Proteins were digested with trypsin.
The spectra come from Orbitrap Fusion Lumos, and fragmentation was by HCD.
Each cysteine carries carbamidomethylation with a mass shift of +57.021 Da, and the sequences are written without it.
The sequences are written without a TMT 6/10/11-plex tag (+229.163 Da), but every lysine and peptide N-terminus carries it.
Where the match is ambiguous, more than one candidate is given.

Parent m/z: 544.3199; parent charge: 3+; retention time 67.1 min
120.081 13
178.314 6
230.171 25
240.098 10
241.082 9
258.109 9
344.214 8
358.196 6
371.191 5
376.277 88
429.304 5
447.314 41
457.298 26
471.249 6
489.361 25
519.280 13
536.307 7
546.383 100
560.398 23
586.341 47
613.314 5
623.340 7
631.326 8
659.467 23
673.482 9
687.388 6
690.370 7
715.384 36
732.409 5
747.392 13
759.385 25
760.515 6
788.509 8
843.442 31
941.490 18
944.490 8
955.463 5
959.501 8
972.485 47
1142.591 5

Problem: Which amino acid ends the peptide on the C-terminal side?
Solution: K, that is, lysine.

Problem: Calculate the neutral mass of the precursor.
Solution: 1629.938 Da, the result of (m/z minus 1.00728) times 3.

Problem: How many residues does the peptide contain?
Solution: Length: 10 residues.

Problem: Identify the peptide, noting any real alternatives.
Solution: NLEEQELGLK (99%)

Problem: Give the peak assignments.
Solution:
m/z 376.28: y1
m/z 489.36: y2
m/z 546.38: y3
m/z 659.47: y4
m/z 788.51: y5
m/z 344.21: b1
m/z 457.30: b2
m/z 586.34: b3
m/z 715.38: b4
m/z 843.44: b5
m/z 972.49: b6
m/z 1142.59: b8
m/z 955.46: b6-17
m/z 429.30: a2
m/z 687.39: a4
m/z 944.49: a6
m/z 240.10: EQ-18 internal
m/z 258.11: EQ internal
m/z 371.19: QEL internal
m/z 230.17: cleaved tag

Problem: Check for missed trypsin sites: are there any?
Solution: Missed cleavages: none.